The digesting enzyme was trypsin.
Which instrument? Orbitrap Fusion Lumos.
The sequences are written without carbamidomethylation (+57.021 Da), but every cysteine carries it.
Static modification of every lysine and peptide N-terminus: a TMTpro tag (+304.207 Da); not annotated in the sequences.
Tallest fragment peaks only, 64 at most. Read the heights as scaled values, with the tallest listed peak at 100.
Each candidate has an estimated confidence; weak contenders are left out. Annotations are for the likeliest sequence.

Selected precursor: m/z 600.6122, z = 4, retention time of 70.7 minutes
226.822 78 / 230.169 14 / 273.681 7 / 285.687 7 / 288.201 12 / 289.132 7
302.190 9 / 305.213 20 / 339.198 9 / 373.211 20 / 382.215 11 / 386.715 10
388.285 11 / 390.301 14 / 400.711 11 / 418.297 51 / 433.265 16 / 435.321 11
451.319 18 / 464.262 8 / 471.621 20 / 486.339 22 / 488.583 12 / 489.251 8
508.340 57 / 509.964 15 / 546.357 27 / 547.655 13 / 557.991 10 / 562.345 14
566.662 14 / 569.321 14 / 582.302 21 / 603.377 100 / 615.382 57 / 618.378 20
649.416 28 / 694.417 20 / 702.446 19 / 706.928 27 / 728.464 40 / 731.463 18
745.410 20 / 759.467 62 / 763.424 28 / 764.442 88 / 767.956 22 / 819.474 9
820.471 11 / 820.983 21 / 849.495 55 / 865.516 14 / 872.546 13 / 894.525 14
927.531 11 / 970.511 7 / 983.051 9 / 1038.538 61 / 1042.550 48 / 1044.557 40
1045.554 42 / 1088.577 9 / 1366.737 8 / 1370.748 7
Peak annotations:
mz,ion
486.339,y4
615.382,y5 +E
728.464,y6 +I
865.516,y7 +H
433.265,y7++
649.416,y8++ +K
706.928,y9++ +D
471.621,y9+++
764.442,y10++ +N(deam)
509.964,y10+++
820.983,y11++ +I
547.655,y11+++
849.495,y12++ +G
566.662,y12+++
927.531,y14++ +GV
418.297,b1 +L
546.357,b2 +Q
603.377,b3 +G
702.446,b4 +V
759.467,b5 +G
872.546,b6 +I
767.956,b9++ +N(deam)DK
557.991,b10+++ +H
983.051,y15-NH3++
390.301,a1
305.213,tag ion
What it could be:
1. LQGVGIN(deam)DKHIEVIVR | 99%
Modifications: deamidation on N7
Error: +0.2 ppm
Share of listed intensity explained: 52%
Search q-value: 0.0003
Source protein: DNA-directed RNA polymerase subunit beta' (rpoC, Q6MJ10)
Position in protein: 1223-1238